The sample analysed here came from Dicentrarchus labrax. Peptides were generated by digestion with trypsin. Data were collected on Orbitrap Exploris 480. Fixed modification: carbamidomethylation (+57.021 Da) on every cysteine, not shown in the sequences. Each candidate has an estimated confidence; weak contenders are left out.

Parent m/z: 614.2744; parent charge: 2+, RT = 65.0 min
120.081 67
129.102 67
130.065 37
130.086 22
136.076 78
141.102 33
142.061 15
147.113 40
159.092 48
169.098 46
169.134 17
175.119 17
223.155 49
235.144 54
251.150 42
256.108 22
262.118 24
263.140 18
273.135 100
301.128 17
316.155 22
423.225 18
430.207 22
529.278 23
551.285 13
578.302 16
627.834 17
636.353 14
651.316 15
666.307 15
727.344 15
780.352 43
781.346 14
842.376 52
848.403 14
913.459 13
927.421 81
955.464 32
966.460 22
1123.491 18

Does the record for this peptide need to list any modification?
No, none to report.

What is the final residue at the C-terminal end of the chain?
Lysine (K).

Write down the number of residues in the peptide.
9 residues.

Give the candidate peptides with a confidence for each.
1) NWFNDQFEK (99%)

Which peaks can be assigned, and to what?
- imm. F, 120.081
- y1-H2O, 129.102
- y1-NH3, 130.086
- y1, 147.113
- imm. W, 159.092
- a2, 273.135
- b2, 301.128
- y3, 423.225
- y4, 551.285
- y5, 666.307
- y6, 780.352
- y7, 927.421